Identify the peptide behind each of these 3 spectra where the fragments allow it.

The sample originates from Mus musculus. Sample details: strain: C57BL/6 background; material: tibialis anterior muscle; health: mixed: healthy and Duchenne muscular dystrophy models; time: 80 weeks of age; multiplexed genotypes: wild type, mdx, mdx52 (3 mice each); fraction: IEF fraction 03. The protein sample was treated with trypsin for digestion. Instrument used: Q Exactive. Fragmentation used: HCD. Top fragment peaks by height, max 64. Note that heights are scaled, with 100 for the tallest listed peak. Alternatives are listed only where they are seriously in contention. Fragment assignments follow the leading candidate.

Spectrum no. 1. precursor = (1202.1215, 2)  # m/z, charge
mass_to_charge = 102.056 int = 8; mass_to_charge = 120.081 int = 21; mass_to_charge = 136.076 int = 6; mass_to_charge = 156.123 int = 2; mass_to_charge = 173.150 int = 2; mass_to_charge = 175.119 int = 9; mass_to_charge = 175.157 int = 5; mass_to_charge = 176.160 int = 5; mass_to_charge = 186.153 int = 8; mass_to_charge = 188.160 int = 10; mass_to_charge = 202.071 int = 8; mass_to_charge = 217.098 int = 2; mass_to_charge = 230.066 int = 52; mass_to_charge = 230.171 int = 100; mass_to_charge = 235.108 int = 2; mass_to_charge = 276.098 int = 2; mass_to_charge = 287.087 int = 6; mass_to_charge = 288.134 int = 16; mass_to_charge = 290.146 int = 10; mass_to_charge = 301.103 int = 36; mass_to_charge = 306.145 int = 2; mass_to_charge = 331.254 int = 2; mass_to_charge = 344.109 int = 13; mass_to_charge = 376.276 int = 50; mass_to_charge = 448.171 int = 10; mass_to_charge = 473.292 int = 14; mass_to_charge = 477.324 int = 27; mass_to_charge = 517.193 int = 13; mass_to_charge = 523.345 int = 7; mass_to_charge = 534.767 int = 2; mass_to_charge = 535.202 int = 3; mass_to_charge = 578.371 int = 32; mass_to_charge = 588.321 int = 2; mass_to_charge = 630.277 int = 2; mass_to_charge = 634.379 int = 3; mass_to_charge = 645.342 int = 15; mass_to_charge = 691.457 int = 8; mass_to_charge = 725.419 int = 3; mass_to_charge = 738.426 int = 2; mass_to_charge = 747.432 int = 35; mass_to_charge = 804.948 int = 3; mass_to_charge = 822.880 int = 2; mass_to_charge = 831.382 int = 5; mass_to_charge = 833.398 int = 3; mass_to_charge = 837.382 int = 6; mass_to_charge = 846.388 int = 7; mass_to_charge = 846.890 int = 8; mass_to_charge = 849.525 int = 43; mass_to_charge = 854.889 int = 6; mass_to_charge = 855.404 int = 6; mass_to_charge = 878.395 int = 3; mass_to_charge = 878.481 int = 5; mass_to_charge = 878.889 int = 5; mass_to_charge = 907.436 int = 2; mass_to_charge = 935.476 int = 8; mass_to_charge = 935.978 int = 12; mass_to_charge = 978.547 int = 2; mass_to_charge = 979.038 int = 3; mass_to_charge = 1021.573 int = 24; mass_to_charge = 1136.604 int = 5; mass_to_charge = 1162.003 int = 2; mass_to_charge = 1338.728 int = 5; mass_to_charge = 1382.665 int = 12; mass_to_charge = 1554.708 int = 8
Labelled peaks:
y1+ +K(+229.16): 376.276
y2+ +T: 477.324
y3+ +T: 578.371
y4+ +I: 691.457
y6+ +GT: 849.525
y8+ +GD: 1021.573
y9+ +D: 1136.604
b9+: 1382.665
b11+ +GD: 1554.708
internal AFS-H2O: 288.134
internal AFS: 306.145
imm. E: 102.056
imm. F: 120.081
tag ion: 230.171
Top candidate: (+229.16)-EAFSLFDK(+100.02)DGDGTITTK(+229.16) (very low, 25%)

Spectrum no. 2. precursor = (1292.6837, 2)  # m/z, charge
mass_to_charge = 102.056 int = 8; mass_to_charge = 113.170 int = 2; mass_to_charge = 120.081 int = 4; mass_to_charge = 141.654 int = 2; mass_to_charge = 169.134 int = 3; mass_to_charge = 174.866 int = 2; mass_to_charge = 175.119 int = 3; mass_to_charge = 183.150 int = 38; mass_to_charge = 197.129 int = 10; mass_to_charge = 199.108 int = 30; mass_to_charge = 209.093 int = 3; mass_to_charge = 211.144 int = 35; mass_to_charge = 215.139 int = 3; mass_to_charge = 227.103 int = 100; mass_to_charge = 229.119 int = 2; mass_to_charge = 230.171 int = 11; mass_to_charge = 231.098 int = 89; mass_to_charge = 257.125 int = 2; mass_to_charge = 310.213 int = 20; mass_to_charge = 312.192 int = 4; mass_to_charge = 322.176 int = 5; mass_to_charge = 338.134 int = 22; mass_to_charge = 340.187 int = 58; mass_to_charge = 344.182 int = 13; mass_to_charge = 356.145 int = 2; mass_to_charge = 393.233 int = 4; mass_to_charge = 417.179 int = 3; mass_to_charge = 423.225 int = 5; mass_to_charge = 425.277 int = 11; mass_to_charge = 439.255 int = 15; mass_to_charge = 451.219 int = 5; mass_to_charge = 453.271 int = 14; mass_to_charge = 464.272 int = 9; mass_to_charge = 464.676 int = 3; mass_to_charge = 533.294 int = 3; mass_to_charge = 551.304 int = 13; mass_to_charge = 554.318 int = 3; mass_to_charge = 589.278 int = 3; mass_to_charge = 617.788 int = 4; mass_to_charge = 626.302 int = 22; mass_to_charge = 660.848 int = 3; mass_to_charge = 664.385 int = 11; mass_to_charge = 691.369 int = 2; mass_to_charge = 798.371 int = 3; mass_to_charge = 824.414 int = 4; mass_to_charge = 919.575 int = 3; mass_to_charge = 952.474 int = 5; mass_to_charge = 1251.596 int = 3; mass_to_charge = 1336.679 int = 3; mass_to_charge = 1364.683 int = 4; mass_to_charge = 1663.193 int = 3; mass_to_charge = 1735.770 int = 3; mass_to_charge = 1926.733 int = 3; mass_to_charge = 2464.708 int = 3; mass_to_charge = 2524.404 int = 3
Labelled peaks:
y2+ +PD: 231.098
y3+ +L: 344.182
b1+ +(+229.16)-Y: 393.233
b2+ +A: 464.272
b3+ +S: 551.304
b4+ +I: 664.385
b5+ +C(+57.02): 824.414
b6+ +Q: 952.474
b9+ +QNG: 1251.596
b10+ +I: 1364.683
y4-H2O+: 439.255
b3-H2O+: 533.294
internal IVP: 310.213
internal PEI-H2O: 322.176
internal EPE-H2O: 338.134
internal PEI: 340.187
internal EPE: 356.145
internal PEIL: 453.271
imm. E: 102.056
tag ion: 230.171
Top candidate: (+229.16)-YASIC(+57.02)QQNGIVPIVEPEILPD (high, 98%)

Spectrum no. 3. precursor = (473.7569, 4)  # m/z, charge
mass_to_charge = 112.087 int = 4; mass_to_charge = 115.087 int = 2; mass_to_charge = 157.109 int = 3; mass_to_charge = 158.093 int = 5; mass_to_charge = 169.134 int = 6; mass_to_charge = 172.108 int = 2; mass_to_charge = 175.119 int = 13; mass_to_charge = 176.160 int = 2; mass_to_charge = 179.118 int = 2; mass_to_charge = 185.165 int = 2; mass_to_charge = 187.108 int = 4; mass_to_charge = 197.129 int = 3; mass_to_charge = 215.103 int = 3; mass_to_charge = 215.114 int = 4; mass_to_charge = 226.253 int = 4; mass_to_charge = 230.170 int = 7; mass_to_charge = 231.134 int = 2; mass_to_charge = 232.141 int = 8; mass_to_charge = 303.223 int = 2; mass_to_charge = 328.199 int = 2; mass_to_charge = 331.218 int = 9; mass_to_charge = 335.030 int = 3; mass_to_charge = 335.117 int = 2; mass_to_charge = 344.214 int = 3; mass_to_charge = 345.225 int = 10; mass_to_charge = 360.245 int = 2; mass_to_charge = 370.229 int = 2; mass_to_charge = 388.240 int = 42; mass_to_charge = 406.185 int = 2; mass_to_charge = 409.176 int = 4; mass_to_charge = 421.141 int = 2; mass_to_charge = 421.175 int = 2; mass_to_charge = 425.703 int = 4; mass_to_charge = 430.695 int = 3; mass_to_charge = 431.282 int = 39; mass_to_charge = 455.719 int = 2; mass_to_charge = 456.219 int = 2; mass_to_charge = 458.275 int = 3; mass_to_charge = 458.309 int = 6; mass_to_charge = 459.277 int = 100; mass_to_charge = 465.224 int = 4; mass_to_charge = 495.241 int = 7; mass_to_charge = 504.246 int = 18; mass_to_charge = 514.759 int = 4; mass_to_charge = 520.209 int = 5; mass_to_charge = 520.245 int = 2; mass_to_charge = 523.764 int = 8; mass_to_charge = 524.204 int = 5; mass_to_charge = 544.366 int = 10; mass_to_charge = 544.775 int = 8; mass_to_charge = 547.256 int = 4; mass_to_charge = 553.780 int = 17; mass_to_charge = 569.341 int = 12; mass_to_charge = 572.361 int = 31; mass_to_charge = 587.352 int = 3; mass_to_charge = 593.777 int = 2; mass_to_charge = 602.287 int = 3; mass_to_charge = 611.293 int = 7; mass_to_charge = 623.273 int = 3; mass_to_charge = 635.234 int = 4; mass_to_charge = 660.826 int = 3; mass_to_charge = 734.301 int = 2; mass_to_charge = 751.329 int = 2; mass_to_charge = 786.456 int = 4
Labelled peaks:
y1+ +R: 175.119
y2+ +G: 232.141
y3+ +L: 345.225
y4+ +L: 458.309
y5+ +E: 587.352
y7++ +GE(+37.95): 406.185
y8++ +V: 455.719
y9++ +P: 504.246
y10++ +V: 553.780
y11++ +D: 611.293
y12++ +V: 660.826
b1+ +(+229.16)-T: 331.218
b2+ +G: 388.240
b3+ +A: 459.277
b4+ +I: 572.361
b6+ +VD: 786.456
y1-H2O+: 157.109
y1-NH3+: 158.093
y2-NH3+: 215.114
y3-NH3+: 328.199
y5-H2O+: 569.341
y9-H2O++: 495.241
y10-H2O++: 544.775
y11-H2O++: 602.287
b2-H2O+: 370.229
a1+: 303.223
a2+: 360.245
a3+: 431.282
a4+: 544.366
internal VP-CO: 169.134
internal VD-CO: 187.108
internal VP: 197.129
internal VD: 215.103
internal PVGE(+37.95): 421.141
imm. R-NH3: 112.087
tag ion: 230.170
y8++ iso1: 456.219
Top candidate: (+229.16)-TGAIVDVPVGEELLGR with a calcium ion in place of two protons (+37.947 Da); the site is not settled (fairly high, 90%)